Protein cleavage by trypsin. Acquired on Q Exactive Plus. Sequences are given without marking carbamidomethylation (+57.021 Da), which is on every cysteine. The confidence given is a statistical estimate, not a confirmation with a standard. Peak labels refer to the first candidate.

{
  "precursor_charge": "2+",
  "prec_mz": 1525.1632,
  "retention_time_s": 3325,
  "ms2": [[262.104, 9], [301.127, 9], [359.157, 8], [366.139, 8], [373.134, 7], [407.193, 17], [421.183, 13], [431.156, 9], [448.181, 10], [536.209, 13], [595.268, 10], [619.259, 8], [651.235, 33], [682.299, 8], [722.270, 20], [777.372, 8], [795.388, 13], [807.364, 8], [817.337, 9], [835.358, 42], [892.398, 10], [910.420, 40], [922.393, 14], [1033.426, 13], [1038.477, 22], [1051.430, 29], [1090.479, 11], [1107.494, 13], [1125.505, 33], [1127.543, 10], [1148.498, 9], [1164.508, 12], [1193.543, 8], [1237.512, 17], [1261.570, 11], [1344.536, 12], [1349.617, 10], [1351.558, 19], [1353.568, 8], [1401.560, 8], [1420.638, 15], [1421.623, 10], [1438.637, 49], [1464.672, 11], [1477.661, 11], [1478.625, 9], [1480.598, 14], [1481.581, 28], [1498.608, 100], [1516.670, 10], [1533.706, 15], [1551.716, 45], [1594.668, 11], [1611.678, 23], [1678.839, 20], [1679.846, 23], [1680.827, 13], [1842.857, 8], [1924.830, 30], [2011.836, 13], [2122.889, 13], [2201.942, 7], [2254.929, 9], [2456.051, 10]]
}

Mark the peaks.
y2 +NE = 262.104; y3 +W = 448.181; y11 = 1344.536; y12 +G = 1401.560; y13 +P = 1498.608; y14 +I = 1611.678; y17 +PTD = 1924.830; y18 +S = 2011.836; y20 +DQ = 2254.929; b3 +YKD = 407.193; b5 +ST = 595.268; b6 +S = 682.299; b7 +L = 795.388; b8 +D = 910.420; b9 +Q = 1038.477; b10 +S = 1125.505; b13 +PTD = 1438.637; b14 +I = 1551.716; b17 +PGH = 1842.857; b20 +EDD = 2201.942; b22++ +AL = 1193.543; y3-NH3 = 431.156; y13-H2O = 1480.598; y13-NH3 = 1481.581; y14-NH3 = 1594.668; y19-NH3 = 2122.889; b7-H2O = 777.372; b8-H2O = 892.398; b10-H2O = 1107.494; b13-H2O = 1420.638; b13-NH3 = 1421.623; b14-H2O = 1533.706; b23-NH3 = 2456.051; parent-NH3++ = 1516.670; internal WN = 301.127; internal PGHE = 421.183; internal PGHED = 536.209; internal PGHEDD = 651.235

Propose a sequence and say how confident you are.
YKDSTSLDQSPTDIPGHEDDALSEWNE
Probability: 99%

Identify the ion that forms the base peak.
Peak m/z 1498.608 -> y13: the last 13 residues (PGHEDDALSEWNE), charge 1+.

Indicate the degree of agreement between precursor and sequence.
The theoretical m/z is 1525.1627, which gives an error of +0.3 ppm.

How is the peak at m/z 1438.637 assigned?
What appears at m/z 1438.637 is b13, namely the first 13 residues (YKDSTSLDQSPTD), charge 1+.

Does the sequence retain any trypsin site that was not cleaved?
Yes; the enzyme missed 1, after K2.